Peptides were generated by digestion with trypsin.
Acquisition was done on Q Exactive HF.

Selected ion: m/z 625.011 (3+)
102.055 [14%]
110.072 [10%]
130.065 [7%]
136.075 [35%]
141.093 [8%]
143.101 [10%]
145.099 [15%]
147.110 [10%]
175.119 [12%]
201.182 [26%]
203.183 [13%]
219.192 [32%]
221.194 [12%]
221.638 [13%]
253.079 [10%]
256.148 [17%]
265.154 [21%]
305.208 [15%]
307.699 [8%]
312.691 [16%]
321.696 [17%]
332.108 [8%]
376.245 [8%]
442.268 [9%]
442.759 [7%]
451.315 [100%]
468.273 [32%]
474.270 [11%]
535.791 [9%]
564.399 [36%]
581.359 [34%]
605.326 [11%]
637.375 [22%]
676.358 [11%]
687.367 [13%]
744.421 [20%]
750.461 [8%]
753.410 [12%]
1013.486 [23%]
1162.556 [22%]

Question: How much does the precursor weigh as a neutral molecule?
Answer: Neutral mass = 3 × (m/z − 1.00728) = 1872.011 Da.

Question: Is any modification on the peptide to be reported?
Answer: Yes. What should be reported: an iTRAQ 8-plex tag on the N-terminus and an iTRAQ 8-plex tag on K10.

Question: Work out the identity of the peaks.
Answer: [(451.315, "y1"), (564.399, "y2"), (468.273, "b1"), (581.359, "b2"), (744.421, "b3"), (1162.556, "b7"), (332.108, "internal SED"), (102.055, "imm E"), (136.075, "imm Y"), (305.208, "cleaved tag")]

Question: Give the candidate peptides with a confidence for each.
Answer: [iTRAQ8plex]-YLYSSEDFIK[iTRAQ8plex]
P(correct): 0.99

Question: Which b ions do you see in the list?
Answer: b1, b2, b3 and b7.

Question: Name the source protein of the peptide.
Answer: 26S proteasome non-ATPase regulatory subunit 2 (C7M84_001761, A0A3R7N7T1), residues 417 to 426.

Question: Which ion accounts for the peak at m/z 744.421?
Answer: m/z 744.421 represents b3, namely the first 3 residues (YLY), charge 1+.